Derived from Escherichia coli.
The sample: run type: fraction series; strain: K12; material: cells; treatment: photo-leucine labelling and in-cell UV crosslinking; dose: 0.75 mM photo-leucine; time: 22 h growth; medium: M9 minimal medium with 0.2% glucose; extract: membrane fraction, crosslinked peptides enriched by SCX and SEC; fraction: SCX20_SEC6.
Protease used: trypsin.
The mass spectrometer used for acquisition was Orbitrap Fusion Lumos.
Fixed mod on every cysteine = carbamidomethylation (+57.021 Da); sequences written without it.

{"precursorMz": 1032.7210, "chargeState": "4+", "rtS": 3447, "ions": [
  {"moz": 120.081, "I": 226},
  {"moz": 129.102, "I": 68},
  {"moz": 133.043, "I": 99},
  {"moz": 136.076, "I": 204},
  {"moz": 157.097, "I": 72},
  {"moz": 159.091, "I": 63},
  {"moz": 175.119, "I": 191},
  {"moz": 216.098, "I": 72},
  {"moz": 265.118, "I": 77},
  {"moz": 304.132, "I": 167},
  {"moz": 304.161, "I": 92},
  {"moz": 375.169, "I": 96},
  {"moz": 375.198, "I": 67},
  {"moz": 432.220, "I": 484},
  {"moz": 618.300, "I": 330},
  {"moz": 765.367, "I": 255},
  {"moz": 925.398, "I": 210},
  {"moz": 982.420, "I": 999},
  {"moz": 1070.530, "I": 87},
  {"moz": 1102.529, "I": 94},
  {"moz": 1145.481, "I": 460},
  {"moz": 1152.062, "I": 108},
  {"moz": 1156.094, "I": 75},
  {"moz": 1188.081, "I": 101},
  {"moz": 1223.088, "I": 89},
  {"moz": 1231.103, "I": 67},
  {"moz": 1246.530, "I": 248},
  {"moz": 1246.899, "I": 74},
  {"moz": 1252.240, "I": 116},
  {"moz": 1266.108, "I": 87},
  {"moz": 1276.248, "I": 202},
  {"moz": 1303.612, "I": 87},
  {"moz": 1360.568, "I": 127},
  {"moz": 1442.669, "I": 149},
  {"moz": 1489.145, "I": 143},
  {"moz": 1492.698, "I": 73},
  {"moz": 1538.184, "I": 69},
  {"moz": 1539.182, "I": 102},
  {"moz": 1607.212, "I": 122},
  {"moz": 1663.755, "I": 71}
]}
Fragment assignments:
175.119  y1
304.161  y2
375.198  y3
432.220  y4
618.300  y5
765.367  y6
925.398  y7
982.420  y8
1145.481  y9
1246.530  y10
1360.568  y11
1538.184  y25²⁺
157.097  b2
304.132  b3
375.169  b4
1102.529  b20²⁺
1152.062  b21²⁺
1231.103  b23²⁺
129.102  a2
216.098  internal-NT
265.118  internal-TY
120.081  F immonium
133.043  C(cam) immonium
136.076  Y immonium
159.091  W immonium
Best match: VGM(ox)AGSNVALHVNNLFDREYVASCFNTYGCFWGAER - 99%
Mods: oxidation on M3 | Molecular formula: C181H263N51O55S3 | Calculated monoisotopic mass: 4126.8513 Da | Precursor mass error: +0.9 ppm | Cleavages seen: 18 of 35 | Source protein: Ferrichrome outer membrane transporter/phage receptor (fhuA, P06971)